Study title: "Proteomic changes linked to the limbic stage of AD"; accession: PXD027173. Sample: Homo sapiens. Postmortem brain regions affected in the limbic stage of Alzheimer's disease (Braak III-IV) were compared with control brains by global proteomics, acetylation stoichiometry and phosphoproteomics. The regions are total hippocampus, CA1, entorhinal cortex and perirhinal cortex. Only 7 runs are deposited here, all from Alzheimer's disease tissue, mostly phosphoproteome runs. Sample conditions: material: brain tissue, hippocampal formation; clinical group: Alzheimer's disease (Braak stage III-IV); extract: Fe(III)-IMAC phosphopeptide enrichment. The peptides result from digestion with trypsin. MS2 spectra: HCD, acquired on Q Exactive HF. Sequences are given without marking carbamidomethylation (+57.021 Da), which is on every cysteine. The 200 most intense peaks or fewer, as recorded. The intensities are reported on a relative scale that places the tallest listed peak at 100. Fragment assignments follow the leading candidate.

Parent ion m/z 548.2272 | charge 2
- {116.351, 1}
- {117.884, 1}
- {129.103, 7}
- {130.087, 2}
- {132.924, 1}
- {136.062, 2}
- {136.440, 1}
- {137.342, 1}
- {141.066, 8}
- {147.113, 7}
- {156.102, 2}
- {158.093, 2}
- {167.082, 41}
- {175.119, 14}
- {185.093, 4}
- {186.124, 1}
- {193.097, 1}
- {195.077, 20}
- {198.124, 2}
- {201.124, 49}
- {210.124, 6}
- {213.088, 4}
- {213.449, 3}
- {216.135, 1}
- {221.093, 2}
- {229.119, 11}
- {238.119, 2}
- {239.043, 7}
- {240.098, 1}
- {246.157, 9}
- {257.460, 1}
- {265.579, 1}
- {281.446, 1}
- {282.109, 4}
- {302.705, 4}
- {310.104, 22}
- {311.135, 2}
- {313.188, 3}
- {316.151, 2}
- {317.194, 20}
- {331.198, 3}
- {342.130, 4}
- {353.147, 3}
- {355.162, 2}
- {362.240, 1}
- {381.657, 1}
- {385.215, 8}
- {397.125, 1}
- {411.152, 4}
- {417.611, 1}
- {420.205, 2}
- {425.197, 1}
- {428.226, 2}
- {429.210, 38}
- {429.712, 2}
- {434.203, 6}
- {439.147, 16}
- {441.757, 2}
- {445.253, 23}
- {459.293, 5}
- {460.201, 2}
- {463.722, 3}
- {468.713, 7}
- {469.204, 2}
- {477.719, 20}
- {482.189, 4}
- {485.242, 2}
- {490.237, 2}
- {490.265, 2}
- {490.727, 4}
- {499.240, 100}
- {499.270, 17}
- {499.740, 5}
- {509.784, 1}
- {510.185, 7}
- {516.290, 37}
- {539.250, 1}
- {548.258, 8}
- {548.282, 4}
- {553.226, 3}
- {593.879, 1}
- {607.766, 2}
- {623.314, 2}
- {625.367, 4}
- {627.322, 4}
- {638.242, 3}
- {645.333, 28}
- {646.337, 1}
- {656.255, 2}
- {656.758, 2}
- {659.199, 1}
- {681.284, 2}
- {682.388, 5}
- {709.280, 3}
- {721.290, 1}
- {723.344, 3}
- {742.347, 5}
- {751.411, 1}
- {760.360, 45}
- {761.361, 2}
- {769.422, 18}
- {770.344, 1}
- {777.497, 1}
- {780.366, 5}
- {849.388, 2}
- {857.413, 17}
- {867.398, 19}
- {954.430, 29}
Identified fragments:
mz,ion
175.119,y1
246.157,y2
317.194,y3
445.253,y4
516.290,y5
645.333,y6
760.360,y7
857.413,y8
429.210,y8++
239.043,b2
158.093,y1-NH3
428.226,y4-NH3
627.322,y6-H2O
742.347,y7-H2O
420.205,y8-H2O++
463.722,y9-H3PO4++
141.066,b2-H3PO4
238.119,b3-H3PO4
353.147,b4-H3PO4
482.189,b5-H3PO4
553.226,b6-H3PO4
681.284,b7-H3PO4
499.240,precursor-H3PO4++
185.093,PD-CO internal
213.088,PD internal
342.130,PDE internal
429.712,y8++ isotope
499.740,precursor-H3PO4++ isotope
646.337,y6 isotope
761.361,y7 isotope
Call: AS[Phospho]PDEAQAAR (confidence 99%)
Mods: phosphorylation on S2
Theoretical neutral mass: 1094.4394 Da
Error: +0.4 ppm
Matched intensity: 47%
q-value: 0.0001
Protein's organism: Homo sapiens
Observed mass: 1094.440 Da
Residues the ladder does not order: A1-S2